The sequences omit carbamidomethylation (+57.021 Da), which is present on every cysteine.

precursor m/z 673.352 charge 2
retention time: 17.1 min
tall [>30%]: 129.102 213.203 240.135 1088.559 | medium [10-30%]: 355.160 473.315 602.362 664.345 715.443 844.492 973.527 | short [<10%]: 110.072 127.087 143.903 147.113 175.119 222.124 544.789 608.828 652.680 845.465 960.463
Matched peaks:
  129.102 y1-H2O
  1088.559 y9
  240.135 b2-H2O
  715.443 y6
  602.362 y5
  664.345 precursor-H2O++
  355.160 b3-H2O
  973.527 y8
  473.315 y4
  844.492 y7
  147.113 y1
  608.828 y10++
  544.789 y9++
First choice: EKDEEIEAVRK - near certain
Mods: none
Explained intensity: 79%
Bond coverage: 8 of 10
Taxon: Dreissena polymorpha
Observed mass: 1344.689 Da
Order taken from the database: A8-R10

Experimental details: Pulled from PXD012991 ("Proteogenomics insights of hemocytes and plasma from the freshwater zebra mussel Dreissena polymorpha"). Sample species: Dreissena polymorpha. Cleaved with trypsin. Note that the instrument was Q Exactive.